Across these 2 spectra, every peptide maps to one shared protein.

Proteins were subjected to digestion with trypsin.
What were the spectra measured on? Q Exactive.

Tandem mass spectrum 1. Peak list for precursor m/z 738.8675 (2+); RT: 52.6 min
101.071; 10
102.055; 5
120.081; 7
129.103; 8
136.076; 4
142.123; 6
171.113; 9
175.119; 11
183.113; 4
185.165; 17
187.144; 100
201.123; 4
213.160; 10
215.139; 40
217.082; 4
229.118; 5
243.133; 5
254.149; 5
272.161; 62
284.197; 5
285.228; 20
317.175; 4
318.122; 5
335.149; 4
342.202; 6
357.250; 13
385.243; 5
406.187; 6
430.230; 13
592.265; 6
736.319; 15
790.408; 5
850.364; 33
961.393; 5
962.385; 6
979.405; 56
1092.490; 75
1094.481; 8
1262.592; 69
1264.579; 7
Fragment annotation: 175.119 (y1+) | 335.149 (y2+) | 406.187 (y3+) | 592.265 (y4+) | 736.319 (y6+) | 850.364 (y7+) | 979.405 (y8+) | 1092.490 (y9+) | 1262.592 (y11+) | 215.139 (b2+) | 272.161 (b3+) | 385.243 (b4+) | 318.122 (y2-NH3+) | 961.393 (y8-H2O+) | 962.385 (y8-NH3+) | 254.149 (b3-H2O+) | 187.144 (a2+) | 357.250 (a4+) | 171.113 (internal IG) | 243.133 (internal IE) | 284.197 (internal IGI) | 102.055 (E immonium)
Suggested sequence: TIGIIENGSWAC[Carbamidomethyl]R (99%)

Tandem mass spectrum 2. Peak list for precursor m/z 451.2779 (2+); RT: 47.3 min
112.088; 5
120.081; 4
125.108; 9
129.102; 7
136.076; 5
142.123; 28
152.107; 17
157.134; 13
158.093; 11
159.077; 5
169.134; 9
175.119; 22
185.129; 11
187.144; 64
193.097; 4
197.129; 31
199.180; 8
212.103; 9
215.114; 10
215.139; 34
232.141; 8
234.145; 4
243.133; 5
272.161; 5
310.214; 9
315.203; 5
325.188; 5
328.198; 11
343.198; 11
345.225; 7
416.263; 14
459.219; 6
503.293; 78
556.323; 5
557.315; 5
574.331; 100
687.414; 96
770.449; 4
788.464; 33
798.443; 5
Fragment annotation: 175.119 (y1+) | 232.141 (y2+) | 345.225 (y3+) | 416.263 (y4+) | 503.293 (y5+) | 574.331 (y6+) | 687.414 (y7+) | 788.464 (y8+) | 215.139 (b2+) | 158.093 (y1-NH3+) | 215.114 (y2-NH3+) | 328.198 (y3-NH3+) | 556.323 (y6-H2O+) | 770.449 (y8-H2O+) | 197.129 (b2-H2O+) | 310.214 (b3-H2O+) | 187.144 (a2+) | 157.134 (internal LA-CO) | 159.077 (internal AS) | 185.129 (internal LA) | 272.161 (internal LAS) | 343.198 (internal LASA) | 112.088 (R-NH3 immonium)
Suggested sequence: LTLASALGR (99%)

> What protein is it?
FprA family A-type flavoprotein (FUT82_13570, A0A0B7GWN0, Treponema phagedenis).

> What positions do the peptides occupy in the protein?
TIGIIENGSWACR (342-354), LTLASALGR (377-385).

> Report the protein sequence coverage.
Coverage 5% (22/407 residues).